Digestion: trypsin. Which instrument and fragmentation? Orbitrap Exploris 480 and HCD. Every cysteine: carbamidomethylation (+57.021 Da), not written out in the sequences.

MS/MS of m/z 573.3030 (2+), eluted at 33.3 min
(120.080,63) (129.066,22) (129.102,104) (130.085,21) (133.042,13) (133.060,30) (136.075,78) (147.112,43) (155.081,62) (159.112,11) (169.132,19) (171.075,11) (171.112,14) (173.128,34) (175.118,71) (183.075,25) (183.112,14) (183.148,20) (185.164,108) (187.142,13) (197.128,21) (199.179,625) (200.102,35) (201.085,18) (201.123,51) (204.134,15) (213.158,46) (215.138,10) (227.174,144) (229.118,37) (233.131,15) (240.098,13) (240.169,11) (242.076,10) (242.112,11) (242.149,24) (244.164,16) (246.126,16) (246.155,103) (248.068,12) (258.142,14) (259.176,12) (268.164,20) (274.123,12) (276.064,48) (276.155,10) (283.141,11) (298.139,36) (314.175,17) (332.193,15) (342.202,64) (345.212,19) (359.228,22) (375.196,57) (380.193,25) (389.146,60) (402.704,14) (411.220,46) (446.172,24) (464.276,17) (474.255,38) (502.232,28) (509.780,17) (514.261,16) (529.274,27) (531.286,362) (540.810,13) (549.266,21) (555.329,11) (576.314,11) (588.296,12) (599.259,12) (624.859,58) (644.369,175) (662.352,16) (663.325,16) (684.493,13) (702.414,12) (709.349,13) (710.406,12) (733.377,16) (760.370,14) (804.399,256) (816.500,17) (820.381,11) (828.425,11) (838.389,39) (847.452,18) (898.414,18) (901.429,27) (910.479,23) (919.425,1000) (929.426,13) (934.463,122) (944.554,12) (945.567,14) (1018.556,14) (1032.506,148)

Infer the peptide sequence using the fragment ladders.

The precursor, m/z 573.3030 with charge state 2+, has neutral mass 1144.591 Da.

y ladder from the C-terminus, baseline water + proton = 19.018:
y1 175.118: +156.100 = R
y2 246.155: +71.037 = A
y3 375.196: +129.041 = E
y(n) 531.286: +156.090 = a gap consistent with R, or G + V
y(n) 644.369: +113.083 = L/I
y(n) 804.399: +160.030 = C(+57.02)
y(n) 919.425: +115.026 = D
y(n) 1032.506: +113.081 = L/I
Gap between the last y ion and the whole peptide (MH+): 113.09 = L/I

b series from the N-terminal end, starting value H+ (1.007):
b2 227.174: +226.167 = possibly L/I + L/I
b3 342.202: +115.028 = D
b4 502.232: +160.030 = C(+57.02)

Combined: LLDCL[gap 156.090]EAR. These steps give only the mass of each gap. L is written for L/I.

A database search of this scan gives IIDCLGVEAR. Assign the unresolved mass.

- GV: calculated 156.090, observed 156.090
Calculated mass 1144.591 Da; observed 1144.591 Da.

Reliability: firm, 99%
Marked peaks: imm(C(cam)) (133.042), internal LG (171.112), y(1)+ (175.118), internal EA-H2O (183.075), a(2)+ (199.179), internal EA (201.085), internal ID-CO (201.123), b(2)+ (227.174), internal ID (229.118), y(2)+ (246.155), internal DC-CO (248.068), internal DC (276.064), y(6)-NH3++ (314.175), b(3)+ (342.202), y(3)+ (375.196), internal IDC (389.146), y(7)++ (402.704), b(4)+ (502.232), y(5)-NH3+ (514.261), y(5)+ (531.286), y(6)+ (644.369), y(7)+ (804.399), y(8)+ (919.425), y(9)+ (1032.506)